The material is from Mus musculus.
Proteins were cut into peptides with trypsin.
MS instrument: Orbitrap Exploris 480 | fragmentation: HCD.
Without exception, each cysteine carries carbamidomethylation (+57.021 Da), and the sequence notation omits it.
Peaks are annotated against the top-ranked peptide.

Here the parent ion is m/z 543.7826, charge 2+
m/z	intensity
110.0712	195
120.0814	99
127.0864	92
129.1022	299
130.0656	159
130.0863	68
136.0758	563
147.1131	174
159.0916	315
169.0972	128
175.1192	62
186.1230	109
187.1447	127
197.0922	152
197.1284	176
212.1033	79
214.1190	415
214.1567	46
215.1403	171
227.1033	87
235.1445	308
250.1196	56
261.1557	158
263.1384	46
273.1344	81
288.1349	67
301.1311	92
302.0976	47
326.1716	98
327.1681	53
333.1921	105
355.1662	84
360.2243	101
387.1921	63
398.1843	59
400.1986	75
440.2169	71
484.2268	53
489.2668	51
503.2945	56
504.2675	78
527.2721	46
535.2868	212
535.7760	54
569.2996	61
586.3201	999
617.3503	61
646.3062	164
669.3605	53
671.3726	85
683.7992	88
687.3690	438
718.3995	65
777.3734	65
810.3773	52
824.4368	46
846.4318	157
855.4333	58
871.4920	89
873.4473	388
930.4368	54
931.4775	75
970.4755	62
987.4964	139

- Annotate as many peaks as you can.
  147.1131	y1 +K
261.1557	y2 +N
360.2243	y3 +V
489.2668	y4 +E
586.3201	y5 +P
687.3690	y6 +T
873.4473	y7 +W
987.4964	y8 +N
214.1190	b2 +VN
400.1986	b3 +W
129.1022	y1-H2O
130.0863	y1-NH3
569.2996	y5-NH3
669.3605	y6-H2O
855.4333	y7-H2O
197.0922	b2-NH3
186.1230	a2
227.1033	internal PE
273.1344	internal NW-CO
288.1349	internal WT
301.1311	internal NW
326.1716	internal PEV
440.2169	internal PEVN
159.0916	immonium W

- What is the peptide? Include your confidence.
  #1 VNWTPEVNK	99%

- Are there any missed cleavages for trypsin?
  No site was missed.

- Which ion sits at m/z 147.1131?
  Peak m/z 147.1131 -> y1: the last residue (K), charge 1+.